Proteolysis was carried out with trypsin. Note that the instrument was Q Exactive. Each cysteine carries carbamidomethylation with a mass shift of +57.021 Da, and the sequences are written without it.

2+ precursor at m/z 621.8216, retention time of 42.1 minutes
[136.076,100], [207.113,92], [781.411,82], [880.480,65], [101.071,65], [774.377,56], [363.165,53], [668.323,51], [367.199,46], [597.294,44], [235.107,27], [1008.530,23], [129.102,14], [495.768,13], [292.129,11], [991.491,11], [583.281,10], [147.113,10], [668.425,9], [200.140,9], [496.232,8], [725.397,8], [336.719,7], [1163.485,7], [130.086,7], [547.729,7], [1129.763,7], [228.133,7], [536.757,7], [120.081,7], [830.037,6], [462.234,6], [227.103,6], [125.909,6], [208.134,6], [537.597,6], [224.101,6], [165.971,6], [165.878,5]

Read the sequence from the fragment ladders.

For the precursor at m/z 621.8216 in charge state 2+, the neutral mass is 1241.629 Da.

From the C-terminus, the y series, with water plus one proton (19.018) as its origin:
y1 147.113: +128.095 = K
y3 367.199: +220.086 = perhaps G + Y (order unknown)
y4 496.232: +129.033 = E
y5 597.294: +101.062 = T
y6 668.323: +71.029 = A
y7 781.411: +113.088 = L/I
y8 880.480: +99.069 = V
y9 1008.530: +128.050 = Q
Mass difference, last y ion to MH+: 234.11 = perhaps A + Y, or F + S, or H + P (order unknown)

b series, reading in from the N-terminus, initial value a proton (1.007):
b2 235.107: +234.100 = perhaps A + Y, or F + S, or H + P (order unknown)
b3 363.165: +128.058 = Q
b4 462.234: +99.069 = V

These singly charged ions give only part of the sequence: {234.100}QVLATE{220.086}K. L stands for leucine or isoleucine, which have the same mass.

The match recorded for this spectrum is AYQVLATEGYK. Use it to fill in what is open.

234.100 Da is AY, whose residues add up to 234.100.
220.086 Da is GY, whose residues add up to 220.085.
Total: 1241.629 Da calculated, 1241.629 Da from the precursor.

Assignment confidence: 99%
Marked peaks: immonium Q = 101.071; y1-H2O = 129.102; y1-NH3 = 130.086; immonium Y = 136.076; y1 = 147.113; int. QV-CO = 200.140; a2 = 207.113; int. QV = 228.133; b2 = 235.107; int. YQ = 292.129; b3 = 363.165; y3 = 367.199; b4 = 462.234; y9-H2O++ = 495.768; y4 = 496.232; y5 = 597.294; y6 = 668.323; y7 = 781.411; y8 = 880.480; y9-NH3 = 991.491; y9 = 1008.530